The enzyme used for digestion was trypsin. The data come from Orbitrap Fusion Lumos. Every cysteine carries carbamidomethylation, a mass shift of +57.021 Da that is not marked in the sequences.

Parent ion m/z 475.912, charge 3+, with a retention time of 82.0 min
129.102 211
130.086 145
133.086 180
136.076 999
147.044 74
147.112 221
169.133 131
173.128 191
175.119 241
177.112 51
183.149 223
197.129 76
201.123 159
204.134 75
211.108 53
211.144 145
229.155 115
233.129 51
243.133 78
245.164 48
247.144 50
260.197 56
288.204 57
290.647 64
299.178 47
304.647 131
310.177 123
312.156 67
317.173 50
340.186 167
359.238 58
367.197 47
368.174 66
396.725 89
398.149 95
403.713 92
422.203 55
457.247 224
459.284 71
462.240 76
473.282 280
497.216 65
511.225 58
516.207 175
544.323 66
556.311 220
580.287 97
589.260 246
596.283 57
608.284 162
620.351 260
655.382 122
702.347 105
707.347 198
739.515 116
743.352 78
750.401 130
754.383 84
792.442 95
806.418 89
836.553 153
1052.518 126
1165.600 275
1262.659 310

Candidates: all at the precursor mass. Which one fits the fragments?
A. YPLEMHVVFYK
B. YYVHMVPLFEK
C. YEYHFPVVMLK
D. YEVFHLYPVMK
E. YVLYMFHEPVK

Result: A, YPLEMHVVFYK.

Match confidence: 99%
Peaks accounted for:
- 136.076: imm Y
- 1262.659: y_10
- 1165.600: y_9
- 457.247: y_3
- 147.112: y_1
- 556.311: y_4
- 129.102: y_1-H2O
- 340.186: int(PLE)
- 608.284: int(PLEMH)
- 130.086: y_1-NH3
- 1052.518: y_8
- 310.177: y_2
- 655.382: y_5
- 398.149: int(EMH)
- 792.442: y_6
- 396.725: y_6²⁺
- 462.240: y_7²⁺
- 368.174: int(MHV)
- 497.216: int(EMHV)
- 233.129: a_2